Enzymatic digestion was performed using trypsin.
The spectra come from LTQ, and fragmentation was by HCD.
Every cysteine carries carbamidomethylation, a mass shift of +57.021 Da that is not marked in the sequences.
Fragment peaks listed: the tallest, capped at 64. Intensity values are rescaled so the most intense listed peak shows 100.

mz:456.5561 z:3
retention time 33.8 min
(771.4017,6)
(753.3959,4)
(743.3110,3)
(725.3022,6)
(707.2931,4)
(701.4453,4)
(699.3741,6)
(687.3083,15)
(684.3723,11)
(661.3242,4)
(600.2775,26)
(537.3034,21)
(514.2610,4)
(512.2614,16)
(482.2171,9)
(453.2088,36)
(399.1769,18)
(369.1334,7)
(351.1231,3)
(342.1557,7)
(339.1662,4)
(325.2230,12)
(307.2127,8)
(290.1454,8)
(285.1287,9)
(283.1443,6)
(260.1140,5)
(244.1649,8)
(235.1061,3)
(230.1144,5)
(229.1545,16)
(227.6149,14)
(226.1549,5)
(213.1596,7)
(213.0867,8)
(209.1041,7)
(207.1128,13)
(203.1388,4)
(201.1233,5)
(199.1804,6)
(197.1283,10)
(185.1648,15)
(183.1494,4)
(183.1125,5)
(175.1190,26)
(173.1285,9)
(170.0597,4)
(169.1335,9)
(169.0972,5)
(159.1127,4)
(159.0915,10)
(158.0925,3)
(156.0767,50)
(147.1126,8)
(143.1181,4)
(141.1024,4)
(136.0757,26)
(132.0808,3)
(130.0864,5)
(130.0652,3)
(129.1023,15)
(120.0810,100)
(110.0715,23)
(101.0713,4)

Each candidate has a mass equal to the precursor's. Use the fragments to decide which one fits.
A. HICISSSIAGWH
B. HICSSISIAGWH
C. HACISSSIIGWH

Option C, HACISSSIIGWH. The matched b and y ions number 3 for A, 3 for B and 9 for C.

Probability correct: 0.99
Assignments: 110.0715 (H immonium) | 156.0767 (y1) | 159.0915 (W immonium) | 209.1041 (b2) | 285.1287 (b5(2+)) | 342.1557 (y2) | 351.1231 (b3-H2O) | 369.1334 (b3) | 399.1769 (y3) | 482.2171 (b4) | 512.2614 (y4) | 725.3022 (b7-H2O) | 743.3110 (b7)